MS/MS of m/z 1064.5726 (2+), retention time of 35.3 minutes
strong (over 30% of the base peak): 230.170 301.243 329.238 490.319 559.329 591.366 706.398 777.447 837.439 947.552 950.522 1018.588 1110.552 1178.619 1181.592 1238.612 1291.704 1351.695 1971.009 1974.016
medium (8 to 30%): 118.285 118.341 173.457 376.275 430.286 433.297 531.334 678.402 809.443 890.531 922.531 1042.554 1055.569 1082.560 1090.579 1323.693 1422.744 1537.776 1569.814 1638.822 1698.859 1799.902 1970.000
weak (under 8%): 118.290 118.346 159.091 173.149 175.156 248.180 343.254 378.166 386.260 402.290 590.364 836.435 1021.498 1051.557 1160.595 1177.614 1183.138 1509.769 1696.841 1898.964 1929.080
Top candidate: (+229.16)-VTEFMLC(+57.02)AGLWTGGK(+229.16), almost certain
Mods: a TMT 6/10/11-plex tag on the N-terminus, carbamidomethylation on C7 and a TMT 6/10/11-plex tag on K15 | Molecular formula: C91[13C]8H156N20[15N]2O25S2 | Protein: Kallikrein-2 (KLK2, P20151) | Location: 192-206 | Protein's organism: Homo sapiens | Order not shown by the fragments: none
Ions assigned:
159.091 Imm-W
230.170 tag ion
301.243 a1
329.238 b1
376.275 y1
378.166 internal TEF
402.290 a2
430.286 b2
433.297 y2
490.319 y3
531.334 a3
559.329 b3
591.366 y4
678.402 a4
706.398 b4
777.447 y5
809.443 a5
837.439 b5
890.531 y6
922.531 a6
947.552 y7
950.522 b6
1018.588 y8
1055.569 p-H2O^2
1082.560 a7
1110.552 b7
1178.619 y9
1181.592 b8
1238.612 b9
1291.704 y10
1323.693 a10
1351.695 b10
1422.744 y11
1537.776 b11
1569.814 y12
1638.822 b12
1698.859 y13
1799.902 y14

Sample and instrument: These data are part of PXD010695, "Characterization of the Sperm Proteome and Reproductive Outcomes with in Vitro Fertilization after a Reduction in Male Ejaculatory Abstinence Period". The sample analysed here came from Homo sapiens. Sample conditions: material: sperm from semen; clinical group: normal. Digestion protease: trypsin. Tandem mass spectra were obtained on Orbitrap Fusion by means of HCD fragmentation.